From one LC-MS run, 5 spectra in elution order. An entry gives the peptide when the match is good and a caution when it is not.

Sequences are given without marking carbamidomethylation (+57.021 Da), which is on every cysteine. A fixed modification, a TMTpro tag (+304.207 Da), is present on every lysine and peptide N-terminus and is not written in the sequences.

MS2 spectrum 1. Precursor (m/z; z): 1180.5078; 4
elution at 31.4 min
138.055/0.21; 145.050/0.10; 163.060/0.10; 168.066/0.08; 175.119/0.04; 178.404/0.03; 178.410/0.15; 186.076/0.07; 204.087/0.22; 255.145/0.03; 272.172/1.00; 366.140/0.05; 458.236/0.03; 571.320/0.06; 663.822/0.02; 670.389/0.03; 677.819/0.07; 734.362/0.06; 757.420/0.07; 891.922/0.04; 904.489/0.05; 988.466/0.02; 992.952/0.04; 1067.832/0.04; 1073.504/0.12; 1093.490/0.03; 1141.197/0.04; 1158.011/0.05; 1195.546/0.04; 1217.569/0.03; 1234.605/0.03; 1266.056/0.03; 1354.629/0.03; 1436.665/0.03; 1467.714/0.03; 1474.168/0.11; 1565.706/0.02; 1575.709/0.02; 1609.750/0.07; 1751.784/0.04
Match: HNN[+1702.5813]DTQHIWESDSNEFSVIADPR with an M+1 precursor (confidence 0.90)
Mods: an N-glycan of composition HexNAc2Hex8 on N3
Source protein: Endoplasmin (HSP90B1, P14625)
Measured neutral mass: 4718.002 Da (M+1 peak)
Residues whose order the peaks leave open: H1-I8, S11-D12, S13-E15, A20-D21
Identified fragments:
138.055: HexNAc fragment
168.066: HexNAc-2H2O
175.119: y(1)
186.076: HexNAc-H2O
204.087: HexNAc
255.145: y(2)-NH3
272.172: y(2)
366.140: HexHexNAc
458.236: y(4)
571.320: y(5)
670.389: y(6)
757.420: y(7)
904.489: y(8)
992.952: y(17)-NH3^2
1073.504: Y1^3
1141.197: Y2^3
1234.605: y(11)
1436.665: y(13)
1565.706: y(14)
1609.750: Y1^2
1751.784: y(15)

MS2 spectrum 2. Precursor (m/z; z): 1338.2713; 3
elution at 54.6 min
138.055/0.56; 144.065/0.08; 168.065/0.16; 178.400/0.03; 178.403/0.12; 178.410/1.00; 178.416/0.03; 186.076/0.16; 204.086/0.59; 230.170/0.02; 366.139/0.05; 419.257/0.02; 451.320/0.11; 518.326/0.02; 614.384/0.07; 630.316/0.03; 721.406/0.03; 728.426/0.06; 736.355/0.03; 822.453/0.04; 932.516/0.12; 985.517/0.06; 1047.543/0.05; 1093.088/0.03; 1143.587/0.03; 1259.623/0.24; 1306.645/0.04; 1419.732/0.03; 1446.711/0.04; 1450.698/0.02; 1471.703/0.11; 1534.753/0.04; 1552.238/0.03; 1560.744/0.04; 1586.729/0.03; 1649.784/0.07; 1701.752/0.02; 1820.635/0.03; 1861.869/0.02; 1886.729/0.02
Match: unknown
Measured neutral mass: 4011.792 Da

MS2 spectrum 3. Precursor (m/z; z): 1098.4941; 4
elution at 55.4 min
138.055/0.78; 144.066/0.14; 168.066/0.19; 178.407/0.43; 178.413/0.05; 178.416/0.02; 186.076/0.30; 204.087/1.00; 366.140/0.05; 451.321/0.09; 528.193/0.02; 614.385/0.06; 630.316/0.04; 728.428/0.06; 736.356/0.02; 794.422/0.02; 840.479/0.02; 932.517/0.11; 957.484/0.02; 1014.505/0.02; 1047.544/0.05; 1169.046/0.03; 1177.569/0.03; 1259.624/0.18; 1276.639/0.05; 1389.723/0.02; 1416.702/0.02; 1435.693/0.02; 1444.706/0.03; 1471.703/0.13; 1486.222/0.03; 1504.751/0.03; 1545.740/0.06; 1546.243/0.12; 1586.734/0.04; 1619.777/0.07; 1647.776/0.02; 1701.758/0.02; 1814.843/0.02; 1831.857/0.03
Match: not identified
Measured neutral mass: 4389.947 Da

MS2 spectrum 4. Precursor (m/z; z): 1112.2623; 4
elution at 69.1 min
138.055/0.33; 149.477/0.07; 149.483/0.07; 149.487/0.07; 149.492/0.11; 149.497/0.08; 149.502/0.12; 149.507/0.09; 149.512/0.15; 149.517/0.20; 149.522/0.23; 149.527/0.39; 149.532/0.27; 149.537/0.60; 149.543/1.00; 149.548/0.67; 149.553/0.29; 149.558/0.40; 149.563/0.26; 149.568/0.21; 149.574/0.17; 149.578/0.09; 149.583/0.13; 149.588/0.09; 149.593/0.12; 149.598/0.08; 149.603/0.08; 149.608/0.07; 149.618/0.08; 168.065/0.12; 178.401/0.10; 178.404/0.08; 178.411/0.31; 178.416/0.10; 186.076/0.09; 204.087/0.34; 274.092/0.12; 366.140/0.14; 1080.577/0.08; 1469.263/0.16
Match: none found
Measured neutral mass: 4445.020 Da

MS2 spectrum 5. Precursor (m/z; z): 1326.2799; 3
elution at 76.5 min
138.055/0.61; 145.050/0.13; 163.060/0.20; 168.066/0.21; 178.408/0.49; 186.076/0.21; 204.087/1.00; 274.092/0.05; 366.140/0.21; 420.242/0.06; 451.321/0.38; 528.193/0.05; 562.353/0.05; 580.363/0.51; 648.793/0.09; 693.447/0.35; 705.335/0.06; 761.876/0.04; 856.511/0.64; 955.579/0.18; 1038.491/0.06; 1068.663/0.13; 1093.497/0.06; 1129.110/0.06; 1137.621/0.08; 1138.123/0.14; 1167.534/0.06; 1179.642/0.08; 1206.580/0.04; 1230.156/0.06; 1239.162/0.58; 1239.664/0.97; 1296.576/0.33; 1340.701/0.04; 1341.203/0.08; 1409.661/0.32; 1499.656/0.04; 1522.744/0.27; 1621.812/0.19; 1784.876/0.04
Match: DNATEEEILVYLEK with an N-glycan of about 1703 Da, composition not settled (confidence 0.90)
Measured neutral mass: 3975.818 Da
Identified fragments:
138.055: HexNAc fragment
168.066: HexNAc-2H2O
186.076: HexNAc-H2O
204.087: HexNAc
366.140: HexHexNAc
420.242: b(1)
451.321: y(1)
528.193: Hex2HexNAc
562.353: y(2)-H2O
580.363: y(2)
693.447: y(3)
856.511: y(4)
955.579: y(5)
1068.663: y(6)
1093.497: b(7)
1137.621: Y0^2
1138.123: Y0^2 13C
1206.580: b(8)
1239.162: Y1^2
1239.664: Y1^2 13C
1340.701: Y2^2
1341.203: Y2^2 13C

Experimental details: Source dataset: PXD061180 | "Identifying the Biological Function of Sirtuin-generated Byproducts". In terms of species, the sample is from Homo sapiens. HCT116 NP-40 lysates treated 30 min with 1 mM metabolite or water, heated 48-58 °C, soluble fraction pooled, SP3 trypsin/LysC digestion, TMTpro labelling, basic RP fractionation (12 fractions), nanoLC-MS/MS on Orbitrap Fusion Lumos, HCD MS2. Sample conditions: strain: HCT116; material: cell lysate; extract: soluble fraction after 48-58 °C heat gradient; multiplexed treatments: water control, O-acetyl-ADP-ribose, ADP-ribose, nicotinamide, NAD, AMP (1 mM each). Proteins were cut into peptides with trypsin. Measured on Orbitrap Fusion Lumos (HCD).